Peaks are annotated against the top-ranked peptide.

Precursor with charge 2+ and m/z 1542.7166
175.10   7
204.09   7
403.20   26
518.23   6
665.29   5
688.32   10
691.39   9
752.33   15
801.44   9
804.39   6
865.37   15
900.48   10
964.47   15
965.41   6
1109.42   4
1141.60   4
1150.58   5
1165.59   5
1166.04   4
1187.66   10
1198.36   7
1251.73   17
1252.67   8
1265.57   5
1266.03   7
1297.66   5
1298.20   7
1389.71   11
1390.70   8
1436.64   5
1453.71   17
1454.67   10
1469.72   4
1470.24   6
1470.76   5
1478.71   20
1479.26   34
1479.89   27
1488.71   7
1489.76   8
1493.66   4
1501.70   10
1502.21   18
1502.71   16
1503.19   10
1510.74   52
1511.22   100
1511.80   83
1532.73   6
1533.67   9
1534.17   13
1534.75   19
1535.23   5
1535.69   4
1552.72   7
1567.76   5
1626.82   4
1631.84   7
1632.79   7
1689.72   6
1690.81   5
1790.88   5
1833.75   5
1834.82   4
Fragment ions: 175.10 [y1 +R], 403.20 [y3 +NN], 518.23 [y4 +D], 665.29 [y5 +M[Oxidation]], 752.33 [y6 +S], 865.37 [y7 +L], 964.47 [y8 +V], 1150.58 [y10 +SV], 1251.73 [y11 +T], 1453.71 [y13 +SD], 1552.72 [y14 +V], 1689.72 [y15 +H], 1790.88 [y16 +T], 1297.66 [y23^2], 1493.66 [y26^2 +LYD], 691.39 [b6], 804.39 [b7 +L], 1532.73 [b13], 1631.84 [b14 +V], 1833.75 [b16 +SD], 1389.71 [b25-18^2], 1533.67 [parent-18^2], 965.41 [y8 13C], 1252.67 [y11 13C], 1454.67 [y13 13C], 1632.79 [b14 13C], 1834.82 [b16 13C]
Proposed peptide: VLYDAELSQM[Oxidation]QTHVSDTSVVLSM[Oxidation]DNNR 99%
Modifications: oxidation on M10 and oxidation on M23
Formula: C127H206N36O49S2
Error: +0.3 ppm
Matched intensity: 31%
Bond coverage: 17 of 26
From protein: Keratin, type II cytoskeletal 4 (KRT4, P19013)
Location: 274-300
Measured neutral mass: 3083.419 Da
Order not shown by the fragments: L2-D4, A5-E6, S8-Q11, S15-D16, S18-V19

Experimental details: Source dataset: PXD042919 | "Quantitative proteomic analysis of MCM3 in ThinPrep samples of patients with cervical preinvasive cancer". Species of origin: Homo sapiens. Sample conditions: material: cervical cytology cells (ThinPrep liquid-based sample); method: Orbitrap Fusion Lumos, DDA. Protease used: trypsin. Fragment m/z values are accurate only to about 0.5.